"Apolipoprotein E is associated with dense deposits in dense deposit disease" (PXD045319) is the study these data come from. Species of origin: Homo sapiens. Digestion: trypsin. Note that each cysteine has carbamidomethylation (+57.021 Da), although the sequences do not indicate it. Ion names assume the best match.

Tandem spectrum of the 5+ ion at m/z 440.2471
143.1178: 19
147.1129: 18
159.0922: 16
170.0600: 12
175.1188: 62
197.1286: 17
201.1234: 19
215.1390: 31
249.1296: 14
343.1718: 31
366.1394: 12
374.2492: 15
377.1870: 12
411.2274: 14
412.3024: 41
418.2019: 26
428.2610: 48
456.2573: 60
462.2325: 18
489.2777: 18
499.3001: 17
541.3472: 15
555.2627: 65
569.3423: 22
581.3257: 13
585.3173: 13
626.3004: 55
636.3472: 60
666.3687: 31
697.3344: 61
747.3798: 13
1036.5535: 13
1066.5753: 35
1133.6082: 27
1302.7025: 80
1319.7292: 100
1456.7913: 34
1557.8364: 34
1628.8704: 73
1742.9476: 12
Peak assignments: 1319.7292 y12, 1302.7025 y12-NH3, 1628.8704 y15, 175.1188 y1, 456.2573 b4, 428.2610 a4, 1066.5753 y10, 1456.7913 y13, 1557.8364 y14, 343.1718 b3, 569.3423 b5, 499.3001 y5, 541.3472 a5, 581.3257 y16^3
Rank 1: REGLLATHPRPGQERPGVAR 0.90
Modified residues: none
Monoisotopic mass: 2196.1988 Da
Share of listed intensity explained: 49%
Backbone bonds with an ion: 9 of 19
Precursor neutral mass: 2196.199 Da
Likely also present: KHEAFESDLAAHQDR/4 at m/z 439.21, with 418.2019 y3, 555.2627 y4, 626.3004 y5, 697.3344 y6